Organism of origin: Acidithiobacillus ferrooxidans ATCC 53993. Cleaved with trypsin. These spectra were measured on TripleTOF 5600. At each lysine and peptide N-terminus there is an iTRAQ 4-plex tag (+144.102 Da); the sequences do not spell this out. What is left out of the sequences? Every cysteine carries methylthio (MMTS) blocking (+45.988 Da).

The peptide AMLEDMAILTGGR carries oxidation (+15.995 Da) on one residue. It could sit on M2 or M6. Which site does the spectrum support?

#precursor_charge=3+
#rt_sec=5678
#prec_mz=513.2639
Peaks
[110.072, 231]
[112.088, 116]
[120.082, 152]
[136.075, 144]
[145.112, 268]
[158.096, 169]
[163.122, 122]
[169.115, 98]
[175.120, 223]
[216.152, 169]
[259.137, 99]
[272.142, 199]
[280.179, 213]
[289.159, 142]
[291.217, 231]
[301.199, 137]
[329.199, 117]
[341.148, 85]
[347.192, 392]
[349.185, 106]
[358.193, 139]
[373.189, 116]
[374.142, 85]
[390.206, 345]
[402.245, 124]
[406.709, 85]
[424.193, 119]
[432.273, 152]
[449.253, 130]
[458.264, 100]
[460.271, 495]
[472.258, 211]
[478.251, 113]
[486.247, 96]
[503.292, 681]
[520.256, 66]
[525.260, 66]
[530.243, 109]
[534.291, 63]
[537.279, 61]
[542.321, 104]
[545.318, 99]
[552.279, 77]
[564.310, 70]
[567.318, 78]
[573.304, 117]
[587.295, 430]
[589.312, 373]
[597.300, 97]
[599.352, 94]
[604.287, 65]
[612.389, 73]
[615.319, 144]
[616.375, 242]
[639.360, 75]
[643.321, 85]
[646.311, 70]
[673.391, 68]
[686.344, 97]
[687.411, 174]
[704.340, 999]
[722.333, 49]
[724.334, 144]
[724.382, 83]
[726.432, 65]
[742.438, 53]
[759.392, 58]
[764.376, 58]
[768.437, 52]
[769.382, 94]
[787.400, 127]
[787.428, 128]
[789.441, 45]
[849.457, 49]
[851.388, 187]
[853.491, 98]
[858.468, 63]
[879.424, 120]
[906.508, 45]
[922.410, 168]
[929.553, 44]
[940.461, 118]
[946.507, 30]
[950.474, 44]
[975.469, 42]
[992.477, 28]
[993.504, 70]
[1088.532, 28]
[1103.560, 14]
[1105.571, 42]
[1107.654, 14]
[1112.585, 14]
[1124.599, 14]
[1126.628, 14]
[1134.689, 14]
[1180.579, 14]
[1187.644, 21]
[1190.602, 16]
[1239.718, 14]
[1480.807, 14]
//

The modification resides on M6; written in full, AMLEDM[Oxidation]AILTGGR. b2 at 347.192, b3 at 460.271 and b5 at 704.340 will fit M6 but will not fit M2.

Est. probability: 99%
Assigned peaks: y1 (175.120), y3 (289.159), y4 (390.206), y5 (503.292), y6 (616.375), y7 (687.411), b2 (347.192), b3 (460.271), b4 (589.312), b5 (704.340), b6 (851.388), b7 (922.410), y4-17 (373.189), y6-17 (599.352), y11-18^2 (587.295), a3 (432.273), Imm-R-17 (112.088)